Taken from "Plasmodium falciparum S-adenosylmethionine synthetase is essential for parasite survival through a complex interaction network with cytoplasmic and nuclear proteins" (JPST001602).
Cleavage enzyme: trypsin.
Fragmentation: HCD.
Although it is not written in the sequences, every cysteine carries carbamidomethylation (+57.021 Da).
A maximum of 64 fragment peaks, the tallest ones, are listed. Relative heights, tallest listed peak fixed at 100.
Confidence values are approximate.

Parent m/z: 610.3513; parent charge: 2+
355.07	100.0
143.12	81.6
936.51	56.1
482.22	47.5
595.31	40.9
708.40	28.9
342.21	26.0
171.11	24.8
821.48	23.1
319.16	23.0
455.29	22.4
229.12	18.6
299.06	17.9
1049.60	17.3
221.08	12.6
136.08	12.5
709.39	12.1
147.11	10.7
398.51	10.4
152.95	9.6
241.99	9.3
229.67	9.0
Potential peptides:
1. GLLDLLIYGDK (confidence 0.99)
Mods: none; Calculated monoisotopic mass: 1218.6860 Da; Precursor mass error: +1.7 ppm; Intensity explained: 66%; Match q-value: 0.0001; Neutral mass: 1218.688 Da; Stretches of unproven order: G1-L2, G9-D10
Explained peaks:
m/z 147.11: y1
m/z 319.16: y3
m/z 482.22: y4
m/z 595.31: y5
m/z 708.40: y6
m/z 821.48: y7
m/z 936.51: y8
m/z 1049.60: y9
m/z 171.11: b2
m/z 143.12: a2
m/z 229.12: internal-LD
m/z 455.29: internal-LLDL
m/z 136.08: imm. Y